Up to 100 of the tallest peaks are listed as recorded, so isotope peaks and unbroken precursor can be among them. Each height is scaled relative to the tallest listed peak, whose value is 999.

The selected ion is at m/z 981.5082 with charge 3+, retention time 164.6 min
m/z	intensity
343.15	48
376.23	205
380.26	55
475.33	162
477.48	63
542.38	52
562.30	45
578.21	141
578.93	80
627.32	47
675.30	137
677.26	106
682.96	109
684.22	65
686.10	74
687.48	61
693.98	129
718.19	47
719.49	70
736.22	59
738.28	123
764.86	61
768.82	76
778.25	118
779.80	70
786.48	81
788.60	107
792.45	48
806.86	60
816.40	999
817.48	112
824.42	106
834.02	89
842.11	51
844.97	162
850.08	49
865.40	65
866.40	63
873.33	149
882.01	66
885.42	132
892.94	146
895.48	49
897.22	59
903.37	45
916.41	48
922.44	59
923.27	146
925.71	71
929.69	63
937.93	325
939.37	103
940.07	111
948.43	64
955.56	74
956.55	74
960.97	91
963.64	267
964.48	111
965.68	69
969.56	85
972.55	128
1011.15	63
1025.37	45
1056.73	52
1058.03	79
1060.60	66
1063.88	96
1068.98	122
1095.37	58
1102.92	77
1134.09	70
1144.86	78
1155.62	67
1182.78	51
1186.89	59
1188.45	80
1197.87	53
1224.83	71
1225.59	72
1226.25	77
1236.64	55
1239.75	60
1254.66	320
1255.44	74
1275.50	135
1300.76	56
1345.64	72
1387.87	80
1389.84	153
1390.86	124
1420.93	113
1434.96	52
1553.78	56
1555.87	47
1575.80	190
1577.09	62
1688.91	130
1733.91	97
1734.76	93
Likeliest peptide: (+229.16)-ISESAVPLESFWLGEEDFN(+0.98)SVK(+229.16) (95%)
Mods: a TMT 6/10/11-plex tag on the N-terminus, deamidation on N19 and a TMT 6/10/11-plex tag on K22
Chemical formula: C129[13C]8H206N26[15N]2O43
Protein's organism: Paratrimastix pyriformis
Measured neutral mass: 2941.503 Da
Order not shown by the fragments: S2-V6, P7-E9, S10-F11
Peak labels: 376.23: y1 +K(+229.16), 475.33: y2 +V, 562.30: y3 +S, 677.26: y4 +N(+0.98), 824.42: y5 +F, 939.37: y6 +D, 1254.66: y9 +GEE, 1553.78: y11 +WL, 1063.88: y16++, 1300.76: y21++, 816.40: b6, 1155.62: b9 +PLE, 1389.84: b11 +SF, 1575.80: b12 +W, 788.60: b12++, 1688.91: b13 +L, 844.97: b13++, 873.33: b14++ +G, 937.93: b15++ +E, 922.44: y6-NH3, 1236.64: y9-H2O, 895.48: b7-H2O, 817.48: b6 13C, 1390.86: b11 13C

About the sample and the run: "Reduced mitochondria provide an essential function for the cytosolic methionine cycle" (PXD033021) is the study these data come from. Sample: Paratrimastix pyriformis. The sample: material: cells; tmt channels: differential centrifugation subcellular fractions (LOPIT). Proteins were subjected to digestion with trypsin. Measured on Orbitrap Fusion (CID). Fragment tolerance: 0.5 m/z.